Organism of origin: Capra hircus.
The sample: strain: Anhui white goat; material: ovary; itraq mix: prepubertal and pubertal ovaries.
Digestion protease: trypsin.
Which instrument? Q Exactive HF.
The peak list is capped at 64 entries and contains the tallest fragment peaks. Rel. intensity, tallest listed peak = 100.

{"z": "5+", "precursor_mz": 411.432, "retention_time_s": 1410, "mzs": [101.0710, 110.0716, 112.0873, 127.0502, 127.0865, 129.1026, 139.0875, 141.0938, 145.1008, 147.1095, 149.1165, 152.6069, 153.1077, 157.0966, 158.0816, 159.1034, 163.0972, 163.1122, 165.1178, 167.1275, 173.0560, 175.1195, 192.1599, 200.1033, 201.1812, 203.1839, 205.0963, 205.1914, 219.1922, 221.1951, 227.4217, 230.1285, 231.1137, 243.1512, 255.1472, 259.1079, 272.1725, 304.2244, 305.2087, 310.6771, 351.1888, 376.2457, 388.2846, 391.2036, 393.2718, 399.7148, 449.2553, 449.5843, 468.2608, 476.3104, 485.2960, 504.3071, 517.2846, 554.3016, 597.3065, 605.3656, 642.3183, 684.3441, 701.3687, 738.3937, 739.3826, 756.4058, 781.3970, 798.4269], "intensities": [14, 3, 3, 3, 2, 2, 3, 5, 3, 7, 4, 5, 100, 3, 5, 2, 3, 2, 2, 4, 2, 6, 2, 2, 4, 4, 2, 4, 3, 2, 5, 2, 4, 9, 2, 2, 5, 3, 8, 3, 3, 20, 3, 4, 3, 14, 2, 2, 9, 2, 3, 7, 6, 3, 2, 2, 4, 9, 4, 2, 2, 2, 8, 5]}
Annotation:
ion	m/z
y1	175.1195
y2	272.1725
y4	485.2960
y4 2+	243.1512
y6	701.3687
y6 2+	351.1888
y7	798.4269
y7 2+	399.7148
y9 3+	449.2553
y10 3+	468.2608
y11 3+	517.2846
b1	376.2457
b2	504.3071
y2-NH3	255.1472
y5-NH3	597.3065
y6-NH3	684.3441
y7-NH3	781.3970
y7-NH3 2+	391.2036
a2	476.3104
imm. Q	101.0710
imm. R-NH3	112.0873
Potential peptides: {"[iTRAQ8plex]-AQFGDK[iTRAQ8plex]PSEGRPR": 0.99}
PTMs: an iTRAQ 8-plex tag on the N-terminus and an iTRAQ 8-plex tag on K6 | Neutral mass: 2052.124 Da